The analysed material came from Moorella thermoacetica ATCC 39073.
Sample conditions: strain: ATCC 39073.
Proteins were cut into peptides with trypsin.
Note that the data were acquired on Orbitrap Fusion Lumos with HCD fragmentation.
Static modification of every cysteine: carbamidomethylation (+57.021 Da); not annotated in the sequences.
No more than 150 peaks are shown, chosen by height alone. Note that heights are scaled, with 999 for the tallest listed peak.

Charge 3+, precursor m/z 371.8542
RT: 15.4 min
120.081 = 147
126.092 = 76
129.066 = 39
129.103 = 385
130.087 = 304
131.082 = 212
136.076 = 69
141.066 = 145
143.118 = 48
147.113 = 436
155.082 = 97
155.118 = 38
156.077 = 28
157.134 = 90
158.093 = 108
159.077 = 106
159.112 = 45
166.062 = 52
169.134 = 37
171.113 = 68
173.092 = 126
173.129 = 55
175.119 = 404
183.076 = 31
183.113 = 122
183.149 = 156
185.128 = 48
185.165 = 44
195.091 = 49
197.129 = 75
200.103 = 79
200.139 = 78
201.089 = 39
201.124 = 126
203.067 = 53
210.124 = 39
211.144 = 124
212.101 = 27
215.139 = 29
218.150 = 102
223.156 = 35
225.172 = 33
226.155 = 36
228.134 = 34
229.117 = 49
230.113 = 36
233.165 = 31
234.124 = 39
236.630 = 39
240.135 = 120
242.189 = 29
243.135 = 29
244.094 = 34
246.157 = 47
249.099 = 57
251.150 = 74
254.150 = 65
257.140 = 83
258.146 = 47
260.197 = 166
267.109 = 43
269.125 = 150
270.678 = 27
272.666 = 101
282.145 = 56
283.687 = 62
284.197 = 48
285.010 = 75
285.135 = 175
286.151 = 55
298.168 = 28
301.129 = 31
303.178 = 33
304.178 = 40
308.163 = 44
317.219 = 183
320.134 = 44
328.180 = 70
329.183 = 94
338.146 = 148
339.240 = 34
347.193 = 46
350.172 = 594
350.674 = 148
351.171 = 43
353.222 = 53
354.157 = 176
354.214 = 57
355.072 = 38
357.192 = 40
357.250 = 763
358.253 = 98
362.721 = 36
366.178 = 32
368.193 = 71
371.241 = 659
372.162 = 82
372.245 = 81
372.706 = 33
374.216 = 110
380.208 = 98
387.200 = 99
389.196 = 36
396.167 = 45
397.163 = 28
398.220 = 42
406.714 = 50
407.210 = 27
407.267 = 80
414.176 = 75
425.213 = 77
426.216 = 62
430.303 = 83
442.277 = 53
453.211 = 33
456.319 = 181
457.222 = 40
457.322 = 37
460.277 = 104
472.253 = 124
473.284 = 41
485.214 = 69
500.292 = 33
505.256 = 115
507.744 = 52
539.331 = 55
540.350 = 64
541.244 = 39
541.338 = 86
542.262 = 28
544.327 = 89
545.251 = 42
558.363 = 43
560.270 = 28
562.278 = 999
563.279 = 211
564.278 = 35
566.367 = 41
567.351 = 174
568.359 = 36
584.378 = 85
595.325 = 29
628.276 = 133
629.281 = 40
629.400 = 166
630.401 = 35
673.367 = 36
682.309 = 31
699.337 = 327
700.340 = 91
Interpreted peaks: 175.119 [y1 +R] | 303.178 [y2 +Q] | 374.216 [y3 +A] | 505.256 [y4 +M] | 562.278 [y5 +G] | 699.337 [y6 +H] | 350.172 [y6^2+] | 406.714 [y7^2+ +I] | 507.744 [y9^2+ +SD] | 158.093 [y1-NH3] | 286.151 [y2-NH3] | 357.192 [y3-NH3] | 545.251 [y5-NH3] | 682.309 [y6-NH3] | 159.112 [a2] | 366.178 [precursor-NH3^3+] | 397.163 [internal HGMA] | 453.211 [internal SDIH] | 350.674 [y6^2+ 13C] | 563.279 [y5 13C] | 564.278 [y5 13C2] | 700.340 [y6 13C]
Peptide call: VSDIHGMAQR (confidence 99%)
Calculated mass: 1112.5397 Da; Precursor error: +1.0 ppm; Matched intensity: 24%; Observed mass: 1112.541 Da; Order not fixed by the main ion series: S2-D3